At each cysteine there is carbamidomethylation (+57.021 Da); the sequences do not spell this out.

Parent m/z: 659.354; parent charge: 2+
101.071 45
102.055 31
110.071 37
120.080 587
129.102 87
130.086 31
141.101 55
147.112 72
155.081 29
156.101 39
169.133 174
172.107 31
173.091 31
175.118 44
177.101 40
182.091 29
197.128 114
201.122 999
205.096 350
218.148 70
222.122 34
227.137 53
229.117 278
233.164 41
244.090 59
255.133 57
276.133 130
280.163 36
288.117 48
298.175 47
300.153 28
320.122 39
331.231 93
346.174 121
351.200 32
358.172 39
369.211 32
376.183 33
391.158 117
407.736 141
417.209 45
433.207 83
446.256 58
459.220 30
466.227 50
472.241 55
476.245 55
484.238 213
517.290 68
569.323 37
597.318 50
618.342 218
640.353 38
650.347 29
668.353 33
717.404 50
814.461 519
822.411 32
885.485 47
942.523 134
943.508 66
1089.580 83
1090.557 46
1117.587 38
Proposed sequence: DIFGAPVTADLAK
Estimated probability: 99%
Theoretical neutral mass: 1316.6976 Da; Bonds covered: 11 of 12; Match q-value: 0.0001; Protein match: DNA translocase FtsK 2 (ftsK, A0A0K2G7I9); Location: 428-440; Measured neutral mass: 1316.693 Da
Marked peaks:
101.071 45 ?
102.055 31 ?
110.071 37 ?
120.080 587 imm. F
129.102 87 y1-H2O
130.086 31 y1-NH3
141.101 55 ?
147.112 72 y1
155.081 29 int(TA-H2O)
156.101 39 ?
169.133 174 int(PV-CO)
172.107 31 ?
173.091 31 int(TA)
175.118 44 ?
177.101 40 int(FG-CO)
182.091 29 ?
197.128 114 int(PV)
201.122 999 a2
205.096 350 int(FG)
218.148 70 y2
222.122 34 ?
227.137 53 ?
229.117 278 b2
233.164 41 ?
244.090 59 ?
255.133 57 ?
276.133 130 int(FGA)
280.163 36 int(PVT-H2O)
288.117 48 int(TAD)
298.175 47 int(PVT)
300.153 28 int(ADL)
320.122 39 ?
331.231 93 y3
346.174 121 ?
351.200 32 ?
358.172 39 b3-H2O
369.211 32 int(APVT)
376.183 33 b3
391.158 117 ?
407.736 141 y8++
417.209 45 ?
433.207 83 b4
446.256 58 y4
459.220 30 ?
466.227 50 ?
472.241 55 ?
476.245 55 ?
484.238 213 int(PVTAD)
517.290 68 y5
569.323 37 ?
597.318 50 int(PVTADL)
618.342 218 y6
640.353 38 ?
650.347 29 precursor-H2O++
668.353 33 ?
717.404 50 y7
814.461 519 y8
822.411 32 ?
885.485 47 y9
942.523 134 y10
943.508 66 ?
1089.580 83 y11
1090.557 46 ?
1117.587 38 ?

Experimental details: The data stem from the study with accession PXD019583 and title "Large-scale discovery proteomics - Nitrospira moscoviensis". The material is from Nitrospira moscoviensis. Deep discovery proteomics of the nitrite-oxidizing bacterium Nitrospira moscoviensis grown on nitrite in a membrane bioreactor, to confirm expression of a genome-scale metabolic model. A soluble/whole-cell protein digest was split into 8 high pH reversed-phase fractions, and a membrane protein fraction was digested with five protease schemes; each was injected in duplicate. Sample details: run type: fraction series; strain: M-1; genome: NZ_CP011801.1; material: cells; medium: NOB mineral salts medium with nitrite; setting: membrane bioreactor, steady state; extract: soluble protein fraction, high pH reversed-phase fractionated; fraction: high pH fraction 4. The digesting enzyme was trypsin. Run on Q Exactive.